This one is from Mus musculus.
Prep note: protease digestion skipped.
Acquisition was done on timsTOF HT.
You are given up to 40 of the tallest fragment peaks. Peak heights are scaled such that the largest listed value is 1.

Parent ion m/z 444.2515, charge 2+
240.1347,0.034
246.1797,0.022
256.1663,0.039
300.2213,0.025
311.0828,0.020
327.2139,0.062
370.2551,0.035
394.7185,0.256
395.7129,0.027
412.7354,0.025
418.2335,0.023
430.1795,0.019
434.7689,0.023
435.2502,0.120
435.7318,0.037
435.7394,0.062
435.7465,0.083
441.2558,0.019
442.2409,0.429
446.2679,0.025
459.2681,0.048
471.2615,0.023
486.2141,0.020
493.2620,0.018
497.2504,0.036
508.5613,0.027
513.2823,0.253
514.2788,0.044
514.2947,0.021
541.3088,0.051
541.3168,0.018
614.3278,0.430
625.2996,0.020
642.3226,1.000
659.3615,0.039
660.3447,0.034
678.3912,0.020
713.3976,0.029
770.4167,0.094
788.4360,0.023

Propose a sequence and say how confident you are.
RGIDAEKV
Match probability: 0.95

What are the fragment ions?
y2: 246.1797
b3: 327.2139
b4: 442.2409
b5: 513.2823
b6: 642.3226
b7: 770.4167
b6-NH3: 625.2996
a6: 614.3278
precursor-H2O++: 435.2502
precursor-NH3++: 435.7394

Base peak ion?
m/z 642.3226 = b6; the first 6 residues (RGIDAE), charge 1+.

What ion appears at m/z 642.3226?
The peak at m/z 642.3226 is b6: the first 6 residues (RGIDAE), charge 1+.

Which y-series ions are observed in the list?
y2.